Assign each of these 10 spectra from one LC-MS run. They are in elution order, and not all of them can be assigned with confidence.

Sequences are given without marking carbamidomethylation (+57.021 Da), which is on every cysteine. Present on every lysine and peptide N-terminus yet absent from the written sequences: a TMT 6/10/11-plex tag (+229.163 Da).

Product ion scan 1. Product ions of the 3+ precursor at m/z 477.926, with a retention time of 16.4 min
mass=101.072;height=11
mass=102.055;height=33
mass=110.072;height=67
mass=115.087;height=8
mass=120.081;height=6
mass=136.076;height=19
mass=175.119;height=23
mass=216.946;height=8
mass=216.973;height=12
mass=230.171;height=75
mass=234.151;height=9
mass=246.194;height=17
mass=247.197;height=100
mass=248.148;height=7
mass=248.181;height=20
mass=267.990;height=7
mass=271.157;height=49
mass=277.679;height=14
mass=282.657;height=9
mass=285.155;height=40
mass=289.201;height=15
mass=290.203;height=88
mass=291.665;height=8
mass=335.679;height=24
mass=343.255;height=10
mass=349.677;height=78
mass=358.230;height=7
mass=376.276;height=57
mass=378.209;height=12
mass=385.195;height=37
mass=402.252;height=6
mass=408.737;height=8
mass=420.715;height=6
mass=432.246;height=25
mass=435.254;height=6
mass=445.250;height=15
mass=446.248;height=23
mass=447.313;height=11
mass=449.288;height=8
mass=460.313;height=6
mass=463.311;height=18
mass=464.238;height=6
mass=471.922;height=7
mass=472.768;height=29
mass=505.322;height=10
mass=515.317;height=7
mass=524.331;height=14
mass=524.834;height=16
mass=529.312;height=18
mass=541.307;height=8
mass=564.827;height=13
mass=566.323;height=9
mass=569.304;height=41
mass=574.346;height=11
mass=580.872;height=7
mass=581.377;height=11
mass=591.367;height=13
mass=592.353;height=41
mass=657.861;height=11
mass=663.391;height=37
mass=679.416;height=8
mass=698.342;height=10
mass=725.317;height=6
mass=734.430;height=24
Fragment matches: 376.276: y1+ +K, 592.353: y3+ +DT, 663.391: y4+ +A, 734.430: y5+ +A, 432.246: b1+ +W[Oxidation], 569.304: b2+ +H, 285.155: b2++, 698.342: b3+ +E, 349.677: b3++, 385.195: b4++ +A, 420.715: b5++ +A, 574.346: y3-H2O+, 541.307: a2+, 471.922: parent-H2O+++, 102.055: E immonium, 110.072: H immonium, 230.171: tag ion
Interpretation: W[Oxidation]HEAADTK
Match probability: 0.60

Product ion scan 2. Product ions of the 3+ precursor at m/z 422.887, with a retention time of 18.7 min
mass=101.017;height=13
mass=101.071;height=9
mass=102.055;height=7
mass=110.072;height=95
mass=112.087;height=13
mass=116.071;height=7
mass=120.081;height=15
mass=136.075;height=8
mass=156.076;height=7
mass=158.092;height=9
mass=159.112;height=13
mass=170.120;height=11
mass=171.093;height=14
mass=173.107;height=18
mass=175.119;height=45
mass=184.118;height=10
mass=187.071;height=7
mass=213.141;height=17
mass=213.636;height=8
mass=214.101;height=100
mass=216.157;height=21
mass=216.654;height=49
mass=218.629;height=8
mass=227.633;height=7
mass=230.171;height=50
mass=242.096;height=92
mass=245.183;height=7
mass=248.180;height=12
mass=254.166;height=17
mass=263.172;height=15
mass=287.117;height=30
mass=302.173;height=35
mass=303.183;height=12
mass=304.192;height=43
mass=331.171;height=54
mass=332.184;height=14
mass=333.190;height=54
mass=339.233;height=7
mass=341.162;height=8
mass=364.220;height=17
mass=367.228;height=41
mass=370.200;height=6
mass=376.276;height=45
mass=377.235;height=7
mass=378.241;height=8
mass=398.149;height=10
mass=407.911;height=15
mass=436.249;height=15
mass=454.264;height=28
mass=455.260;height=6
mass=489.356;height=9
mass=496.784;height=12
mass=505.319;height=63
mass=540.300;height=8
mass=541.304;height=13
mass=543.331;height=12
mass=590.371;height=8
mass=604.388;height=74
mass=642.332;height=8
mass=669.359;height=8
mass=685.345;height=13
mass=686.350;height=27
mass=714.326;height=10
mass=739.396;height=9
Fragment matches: 287.117: y2+ +HM, 714.326: y6+, 367.228: b1+ +H, 184.118: b1++, 454.264: b2+ +S, 227.633: b2++, 739.396: b5+ +VGE, 370.200: b5++, 398.149: y3-NH3+, 436.249: b2-H2O+, 218.629: b2-H2O++, 339.233: a1+, 101.071: Q immonium, 102.055: E immonium, 110.072: H immonium, 230.171: tag ion
Interpretation: HSVGELQHM
Match probability: 0.95

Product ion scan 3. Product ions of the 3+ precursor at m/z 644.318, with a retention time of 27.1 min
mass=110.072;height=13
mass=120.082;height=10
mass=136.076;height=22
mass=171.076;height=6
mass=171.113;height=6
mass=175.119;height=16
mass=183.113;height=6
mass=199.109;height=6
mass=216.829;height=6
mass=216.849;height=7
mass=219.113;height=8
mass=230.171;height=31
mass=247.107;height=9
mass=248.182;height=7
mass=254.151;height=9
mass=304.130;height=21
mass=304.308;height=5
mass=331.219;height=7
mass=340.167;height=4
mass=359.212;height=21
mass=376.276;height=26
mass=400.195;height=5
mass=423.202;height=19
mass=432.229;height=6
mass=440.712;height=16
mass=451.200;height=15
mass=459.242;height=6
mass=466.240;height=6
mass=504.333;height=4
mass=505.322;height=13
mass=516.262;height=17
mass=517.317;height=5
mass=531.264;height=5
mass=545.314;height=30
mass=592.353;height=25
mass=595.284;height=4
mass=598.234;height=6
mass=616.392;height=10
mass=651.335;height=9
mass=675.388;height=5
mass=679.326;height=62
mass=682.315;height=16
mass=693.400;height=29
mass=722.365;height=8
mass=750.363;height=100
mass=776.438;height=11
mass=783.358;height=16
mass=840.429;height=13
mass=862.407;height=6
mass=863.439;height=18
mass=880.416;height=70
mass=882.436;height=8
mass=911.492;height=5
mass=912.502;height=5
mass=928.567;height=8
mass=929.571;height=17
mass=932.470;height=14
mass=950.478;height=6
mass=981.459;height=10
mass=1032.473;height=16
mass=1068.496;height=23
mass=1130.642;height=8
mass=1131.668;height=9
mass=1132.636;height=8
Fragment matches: 175.119: y1+ +R, 466.240: y3+ +QY, 595.284: y4+ +E, 682.315: y5+ +S, 783.358: y6+ +T, 880.416: y7+ +P, 440.712: y7++, 981.459: y8+ +T, 1068.496: y9+ +S, 459.242: b2+ +NN[Deamidated], 516.262: b3+ +G, 679.326: b4+ +Y, 750.363: b5+ +A, 863.439: b6+ +I, 950.478: b7+ +S, 862.407: y7-H2O+, 932.470: b7-H2O+, 651.335: a4+, 722.365: a5+, 171.113: internal-TP-CO, 199.109: internal-TP, 136.076: Y immonium, 230.171: tag ion
Interpretation: NN[Deamidated]GYAISTPTSEQYR
Match probability: 0.85
Runners-up: N[Deamidated]NGYAISTPTSEQYR (prob. 0.15)
Localization is not certain.

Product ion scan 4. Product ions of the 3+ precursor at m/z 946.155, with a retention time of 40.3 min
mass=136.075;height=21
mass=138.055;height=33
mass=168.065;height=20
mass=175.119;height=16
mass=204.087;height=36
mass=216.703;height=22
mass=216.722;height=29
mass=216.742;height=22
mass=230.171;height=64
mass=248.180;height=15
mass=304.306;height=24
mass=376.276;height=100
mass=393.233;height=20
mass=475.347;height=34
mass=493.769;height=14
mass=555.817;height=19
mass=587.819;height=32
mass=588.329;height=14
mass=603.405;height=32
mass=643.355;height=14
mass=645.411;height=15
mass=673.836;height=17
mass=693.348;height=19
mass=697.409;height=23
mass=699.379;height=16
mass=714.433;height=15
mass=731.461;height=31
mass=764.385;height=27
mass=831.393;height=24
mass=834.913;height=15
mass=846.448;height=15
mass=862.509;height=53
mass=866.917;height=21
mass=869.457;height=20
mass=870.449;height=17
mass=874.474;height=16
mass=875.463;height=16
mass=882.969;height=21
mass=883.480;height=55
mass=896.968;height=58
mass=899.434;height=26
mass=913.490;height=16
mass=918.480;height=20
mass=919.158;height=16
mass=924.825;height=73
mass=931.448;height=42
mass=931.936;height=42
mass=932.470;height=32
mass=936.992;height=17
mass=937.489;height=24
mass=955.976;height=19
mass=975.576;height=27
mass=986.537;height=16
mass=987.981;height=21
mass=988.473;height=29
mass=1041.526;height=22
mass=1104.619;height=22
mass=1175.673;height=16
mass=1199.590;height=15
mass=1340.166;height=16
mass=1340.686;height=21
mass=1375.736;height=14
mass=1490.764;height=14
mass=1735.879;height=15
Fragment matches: 376.276: y1+ +K, 475.347: y2+ +V, 603.405: y3+ +Q, 731.461: y4+ +Q, 862.509: y5+ +M, 975.576: y6+ +L, 1104.619: y7+ +E, 1175.673: y8+ +A, 588.329: y8++, 1375.736: y10+ +EA, 1490.764: y11+ +D, 587.819: b7++, 673.836: b9++ +GD, 831.393: b12++ +DEA, 866.917: b13++ +A, 931.448: b14++ +E, 987.981: b15++ +L, 714.433: y4-NH3+, 230.171: tag ion
Interpretation: KNP[Oxidation]GMGN[Deamidated]GDDEAAELMQQVK
Match probability: 0.60
Runners-up: KNPGM[Oxidation]GN[Deamidated]GDDEAAELMQQVK (prob. 0.30); KN[Deamidated]PGM[Oxidation]GNGDDEAAELMQQVK (prob. 0.05)
Localization is not certain.

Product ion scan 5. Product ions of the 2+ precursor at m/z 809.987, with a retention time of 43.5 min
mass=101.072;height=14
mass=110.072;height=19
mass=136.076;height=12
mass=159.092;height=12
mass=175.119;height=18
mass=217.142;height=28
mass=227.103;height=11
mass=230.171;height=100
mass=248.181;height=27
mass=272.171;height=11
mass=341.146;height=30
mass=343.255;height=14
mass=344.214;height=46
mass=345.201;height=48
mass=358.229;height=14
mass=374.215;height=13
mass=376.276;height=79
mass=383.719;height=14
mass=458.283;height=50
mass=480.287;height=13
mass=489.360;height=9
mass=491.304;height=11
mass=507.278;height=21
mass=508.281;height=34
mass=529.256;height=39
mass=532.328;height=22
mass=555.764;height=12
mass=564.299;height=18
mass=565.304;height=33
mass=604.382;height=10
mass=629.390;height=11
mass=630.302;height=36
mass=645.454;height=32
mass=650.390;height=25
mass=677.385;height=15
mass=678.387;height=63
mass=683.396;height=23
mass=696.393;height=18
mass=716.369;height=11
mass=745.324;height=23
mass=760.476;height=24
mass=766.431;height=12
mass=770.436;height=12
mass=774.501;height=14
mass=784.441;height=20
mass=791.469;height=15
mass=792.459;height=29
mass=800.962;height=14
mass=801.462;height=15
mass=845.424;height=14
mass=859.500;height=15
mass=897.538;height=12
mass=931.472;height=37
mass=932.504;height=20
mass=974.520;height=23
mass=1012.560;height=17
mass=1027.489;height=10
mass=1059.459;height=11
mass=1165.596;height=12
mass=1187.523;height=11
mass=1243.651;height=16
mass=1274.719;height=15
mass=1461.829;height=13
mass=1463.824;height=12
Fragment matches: 376.276: y1+ +K, 489.360: y2+ +L, 645.454: y4+ +GV, 760.476: y5+ +N[Deamidated], 358.229: b1+ +Q, 629.390: b4+ +SAL, 859.500: b6+ +MV, 974.520: b7+ +N[Deamidated], 801.462: parent-NH3++, 101.072: Q immonium, 230.171: tag ion
Interpretation: QSALMVN[Deamidated]GVLK
Match probability: 0.99

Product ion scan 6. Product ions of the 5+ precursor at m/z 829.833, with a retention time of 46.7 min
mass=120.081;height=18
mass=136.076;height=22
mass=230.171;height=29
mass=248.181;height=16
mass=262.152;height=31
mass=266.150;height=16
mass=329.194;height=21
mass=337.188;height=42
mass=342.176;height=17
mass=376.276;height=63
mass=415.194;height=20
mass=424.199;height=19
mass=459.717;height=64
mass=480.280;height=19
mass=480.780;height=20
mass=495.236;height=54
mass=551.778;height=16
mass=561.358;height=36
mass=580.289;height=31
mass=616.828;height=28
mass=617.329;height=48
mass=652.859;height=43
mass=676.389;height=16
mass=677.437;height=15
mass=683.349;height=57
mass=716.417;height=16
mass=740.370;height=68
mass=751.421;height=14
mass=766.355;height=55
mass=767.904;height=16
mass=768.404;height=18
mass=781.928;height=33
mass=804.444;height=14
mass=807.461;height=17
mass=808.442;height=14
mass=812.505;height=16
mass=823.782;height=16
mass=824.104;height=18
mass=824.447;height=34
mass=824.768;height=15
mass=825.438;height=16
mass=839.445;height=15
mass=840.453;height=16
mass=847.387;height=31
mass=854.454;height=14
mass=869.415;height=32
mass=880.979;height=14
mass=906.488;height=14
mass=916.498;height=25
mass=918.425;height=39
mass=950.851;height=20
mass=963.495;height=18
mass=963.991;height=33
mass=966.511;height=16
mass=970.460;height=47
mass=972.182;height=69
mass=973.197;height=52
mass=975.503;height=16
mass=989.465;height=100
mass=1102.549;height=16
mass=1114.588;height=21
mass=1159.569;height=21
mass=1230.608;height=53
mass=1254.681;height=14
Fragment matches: 329.194: y3+ +GPR, 683.349: y7+, 342.176: y7++, 740.370: y8+ +G, 869.415: y9+ +E, 970.460: y10+ +T, 972.182: y27+++, 847.387: b5+, 918.425: b6+ +A, 989.465: b7+ +A, 1102.549: b8+ +I, 1159.569: b9+ +G, 1230.608: b10+ +A, 266.150: internal-APP, 337.188: internal-APPA, 230.171: tag ion
Interpretation: EEETEAAIGAPPAAPEGPETKPVLM[Oxidation]ALTEGPGAEGPR selected as M+1
Match probability: 0.55
Runners-up: EEETEAAIGAP[Oxidation]PAAPEGPETKPVLMALTEGPGAEGPR selected as M+1 (prob. 0.05); EEETEAAIGAPP[Oxidation]AAPEGPETKPVLMALTEGPGAEGPR selected as M+1 (prob. 0.05); EEETEAAIGAPPAAPEGPETKP[Oxidation]VLMALTEGPGAEGPR selected as M+1 (prob. 0.05)
Localization is not certain.

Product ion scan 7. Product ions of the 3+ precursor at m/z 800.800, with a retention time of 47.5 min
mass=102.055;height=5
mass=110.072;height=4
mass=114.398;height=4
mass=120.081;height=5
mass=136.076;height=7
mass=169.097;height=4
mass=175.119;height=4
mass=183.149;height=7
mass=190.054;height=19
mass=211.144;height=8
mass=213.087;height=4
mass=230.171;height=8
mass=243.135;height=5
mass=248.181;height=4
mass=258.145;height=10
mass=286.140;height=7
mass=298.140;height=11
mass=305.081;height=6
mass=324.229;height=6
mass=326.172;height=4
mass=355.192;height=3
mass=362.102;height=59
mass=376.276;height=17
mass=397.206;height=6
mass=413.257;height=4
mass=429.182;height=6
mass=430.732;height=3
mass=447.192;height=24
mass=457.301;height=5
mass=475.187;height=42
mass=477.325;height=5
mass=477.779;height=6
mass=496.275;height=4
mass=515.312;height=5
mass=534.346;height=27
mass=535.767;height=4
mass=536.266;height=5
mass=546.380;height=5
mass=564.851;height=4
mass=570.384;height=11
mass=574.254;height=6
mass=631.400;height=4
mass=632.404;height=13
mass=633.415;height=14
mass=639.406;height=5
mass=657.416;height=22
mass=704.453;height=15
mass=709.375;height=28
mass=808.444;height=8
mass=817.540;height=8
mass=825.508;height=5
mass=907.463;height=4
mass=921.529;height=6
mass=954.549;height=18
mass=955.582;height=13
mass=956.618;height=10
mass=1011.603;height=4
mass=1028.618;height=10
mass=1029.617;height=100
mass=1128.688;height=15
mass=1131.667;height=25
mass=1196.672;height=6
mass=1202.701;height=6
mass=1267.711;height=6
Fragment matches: 175.119: y1+ +R, 709.375: y6+, 355.192: y6++, 808.444: y7+ +V, 921.529: y8+ +L, 1131.667: y10+ +PI, 1202.701: y11+ +A, 457.301: b3+ +GAV, 570.384: b4+ +I, 657.416: b5+ +S, 825.508: b7+ +PA, 954.549: b8+ +E, 1196.672: b10+ +LE, 1267.711: b11+ +A, 639.406: b5-H2O+, 298.140: internal-PAE, 324.229: internal-PIL, 102.055: E immonium, 110.072: H immonium, 230.171: tag ion
Interpretation: GAVISPAELEAPILVPHTAQR selected as M+2
Match probability: 0.99

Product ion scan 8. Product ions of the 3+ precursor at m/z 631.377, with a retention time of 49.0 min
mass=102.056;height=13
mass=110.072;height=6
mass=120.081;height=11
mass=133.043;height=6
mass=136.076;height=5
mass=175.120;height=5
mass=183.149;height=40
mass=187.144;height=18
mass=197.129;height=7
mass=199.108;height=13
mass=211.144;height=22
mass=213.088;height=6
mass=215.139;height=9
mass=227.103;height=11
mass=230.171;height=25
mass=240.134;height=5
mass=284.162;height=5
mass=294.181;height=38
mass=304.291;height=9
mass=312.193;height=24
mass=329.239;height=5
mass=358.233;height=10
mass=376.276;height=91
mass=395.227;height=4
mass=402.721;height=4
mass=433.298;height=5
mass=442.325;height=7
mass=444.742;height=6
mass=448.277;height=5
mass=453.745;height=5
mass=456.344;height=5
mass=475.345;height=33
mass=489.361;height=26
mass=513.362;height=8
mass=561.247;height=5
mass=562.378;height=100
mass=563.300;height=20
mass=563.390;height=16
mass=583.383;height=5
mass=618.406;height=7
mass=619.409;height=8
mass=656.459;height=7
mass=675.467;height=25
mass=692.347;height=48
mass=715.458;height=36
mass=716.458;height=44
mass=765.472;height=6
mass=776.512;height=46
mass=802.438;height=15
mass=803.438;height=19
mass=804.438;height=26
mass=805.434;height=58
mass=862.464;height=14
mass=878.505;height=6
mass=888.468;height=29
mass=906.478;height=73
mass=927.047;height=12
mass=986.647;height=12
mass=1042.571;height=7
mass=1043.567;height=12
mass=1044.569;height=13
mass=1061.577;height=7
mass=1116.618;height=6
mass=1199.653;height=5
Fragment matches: 376.276: y1+ +K, 475.345: y2+ +V, 562.378: y3+ +S, 675.467: y4+ +I, 776.512: y5+ +T, 986.647: y7+ +PI, 448.277: b2+ +FA, 563.300: b3+ +N[Deamidated], 692.347: b4+ +E, 805.434: b5+ +I, 906.478: b6+ +T, 1116.618: b8+ +PI, 888.468: b6-H2O+, 1199.653: b9-H2O+, 183.149: internal-PI-CO, 187.144: internal-IT-CO, 197.129: internal-IT-H2O, 199.108: internal-TP, 211.144: internal-PI, 215.139: internal-IT, 294.181: internal-ITP-H2O, 312.193: internal-ITP, 102.056: E immonium, 120.081: F immonium, 230.171: tag ion
Interpretation: FAN[Deamidated]EITPITISVK
Match probability: 0.99

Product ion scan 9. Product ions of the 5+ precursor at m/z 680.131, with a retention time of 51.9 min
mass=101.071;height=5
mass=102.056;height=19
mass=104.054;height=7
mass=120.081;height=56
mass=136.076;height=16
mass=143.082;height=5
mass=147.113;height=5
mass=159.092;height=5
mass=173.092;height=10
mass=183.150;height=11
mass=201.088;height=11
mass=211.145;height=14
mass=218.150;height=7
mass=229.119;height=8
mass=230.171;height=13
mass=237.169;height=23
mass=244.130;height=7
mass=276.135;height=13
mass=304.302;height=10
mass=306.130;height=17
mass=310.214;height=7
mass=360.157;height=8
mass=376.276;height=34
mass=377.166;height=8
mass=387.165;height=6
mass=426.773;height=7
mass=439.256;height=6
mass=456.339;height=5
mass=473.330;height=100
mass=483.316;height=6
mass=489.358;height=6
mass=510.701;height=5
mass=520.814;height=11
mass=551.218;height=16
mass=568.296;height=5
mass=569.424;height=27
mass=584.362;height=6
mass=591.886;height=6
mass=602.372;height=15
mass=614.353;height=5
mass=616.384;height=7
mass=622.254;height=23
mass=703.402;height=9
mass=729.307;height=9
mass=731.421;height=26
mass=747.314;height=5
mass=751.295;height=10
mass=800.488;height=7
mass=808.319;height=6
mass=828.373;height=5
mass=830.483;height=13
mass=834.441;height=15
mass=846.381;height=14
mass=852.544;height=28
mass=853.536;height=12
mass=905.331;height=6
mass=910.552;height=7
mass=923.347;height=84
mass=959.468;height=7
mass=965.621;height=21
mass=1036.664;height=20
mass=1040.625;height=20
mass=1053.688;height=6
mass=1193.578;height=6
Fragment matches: 376.276: y1+ +K, 473.330: y2+ +P, 237.169: y2++, 602.372: y3+ +E, 731.421: y4+ +E, 830.483: y5+ +V, 1040.625: y7+ +PL, 520.814: y7++, 584.362: y3-H2O+, 310.214: internal-PLV, 439.256: internal-Q[Deamidated]PLV, 568.296: internal-PLVEE, 102.056: E immonium, 120.081: F immonium, 136.076: Y immonium, 230.171: tag ion
Interpretation: CCAEGDPPACYGTVLAEFQ[Deamidated]PLVEEPK
Match probability: 0.45
Runners-up: CCAEGDPPACYGTVLAEFQPLVEEPK selected as M+1 (prob. 0.10)
Either deamidation, or the instrument picked a heavier isotope.

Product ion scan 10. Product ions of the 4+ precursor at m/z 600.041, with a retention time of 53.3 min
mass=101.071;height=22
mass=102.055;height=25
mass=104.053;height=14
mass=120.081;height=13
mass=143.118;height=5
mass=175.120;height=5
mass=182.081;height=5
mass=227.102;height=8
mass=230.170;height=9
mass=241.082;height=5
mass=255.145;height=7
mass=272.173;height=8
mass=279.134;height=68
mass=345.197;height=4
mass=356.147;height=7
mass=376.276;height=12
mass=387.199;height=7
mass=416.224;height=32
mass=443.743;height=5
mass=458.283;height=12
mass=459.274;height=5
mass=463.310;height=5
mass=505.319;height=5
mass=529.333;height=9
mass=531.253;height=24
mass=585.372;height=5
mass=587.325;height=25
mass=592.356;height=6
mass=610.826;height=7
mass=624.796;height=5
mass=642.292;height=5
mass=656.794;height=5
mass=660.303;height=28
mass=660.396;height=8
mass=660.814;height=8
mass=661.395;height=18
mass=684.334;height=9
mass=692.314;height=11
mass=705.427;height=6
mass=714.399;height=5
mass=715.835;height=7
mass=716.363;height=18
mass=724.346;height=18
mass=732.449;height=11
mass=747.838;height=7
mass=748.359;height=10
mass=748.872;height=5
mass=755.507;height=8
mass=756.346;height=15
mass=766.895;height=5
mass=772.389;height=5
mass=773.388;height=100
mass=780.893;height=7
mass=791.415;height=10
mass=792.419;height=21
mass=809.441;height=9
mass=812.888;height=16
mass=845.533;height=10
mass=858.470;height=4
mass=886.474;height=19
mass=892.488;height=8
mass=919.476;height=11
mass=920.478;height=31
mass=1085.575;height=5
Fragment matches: 175.120: y1+ +R, 272.173: y2+ +P, 416.224: y4+ +GS, 531.253: y5+ +D, 660.303: y6+ +E, 387.199: y7++ +L, 656.794: y11++, 692.314: y12++ +A, 756.346: y13++ +Q, 812.888: y14++ +I, 345.197: b1+ +D, 458.283: b2+ +L, 587.325: b3+ +E, 716.363: b4+ +E, 773.388: b5+ +G, 886.474: b6+ +I, 1085.575: b8+ +QA, 255.145: y2-NH3+, 642.292: y6-H2O+, 624.796: y11-CH4SO++, 724.346: y13-CH4SO++, 747.838: y13-NH3++, 101.071: Q immonium, 102.055: E immonium, 104.053: M immonium, 230.170: tag ion
Interpretation: DLEEGIQALM[Oxidation]QELEDGSPR and a sodium ion in place of a proton (+21.982 Da), position not fixed by the fragments
Match probability: 0.90

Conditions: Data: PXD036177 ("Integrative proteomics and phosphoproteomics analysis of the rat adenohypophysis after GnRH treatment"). Sample: Rattus norvegicus. Experimental condition: material: adenohypophysis; multiplexed conditions: negative control and GnRH (gonadorelin) treated. Protein cleavage by trypsin. Precursors were fragmented using HCD; instrument: Q Exactive HF.